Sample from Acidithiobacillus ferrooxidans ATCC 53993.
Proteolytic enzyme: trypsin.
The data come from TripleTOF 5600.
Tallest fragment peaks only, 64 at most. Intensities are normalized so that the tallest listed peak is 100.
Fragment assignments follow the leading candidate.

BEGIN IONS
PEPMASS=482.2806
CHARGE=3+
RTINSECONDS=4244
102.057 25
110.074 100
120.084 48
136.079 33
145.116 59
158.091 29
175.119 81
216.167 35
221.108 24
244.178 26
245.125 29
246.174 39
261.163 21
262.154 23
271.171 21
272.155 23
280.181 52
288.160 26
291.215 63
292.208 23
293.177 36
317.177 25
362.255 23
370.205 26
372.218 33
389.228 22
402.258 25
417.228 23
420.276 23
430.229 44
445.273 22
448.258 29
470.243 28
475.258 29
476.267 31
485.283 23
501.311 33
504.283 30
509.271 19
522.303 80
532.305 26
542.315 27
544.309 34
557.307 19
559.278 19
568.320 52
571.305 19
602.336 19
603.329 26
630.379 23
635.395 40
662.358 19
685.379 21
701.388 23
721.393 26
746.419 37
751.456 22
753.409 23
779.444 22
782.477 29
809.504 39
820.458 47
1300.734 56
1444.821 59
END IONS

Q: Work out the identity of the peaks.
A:
175.12	y1 +R
262.15	y2 +S
522.30	y4 +FL
635.40	y5 +L
244.18	b1 +[iTRAQ4plex]-V
293.18	b4²⁺ +QRG
158.09	y1-NH3
245.13	y2-NH3
504.28	y4-H2O
746.42	y6-NH3

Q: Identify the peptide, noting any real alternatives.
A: [iTRAQ4plex]-VQRGPQLFLSR
Confidence in the match: near certain, 99%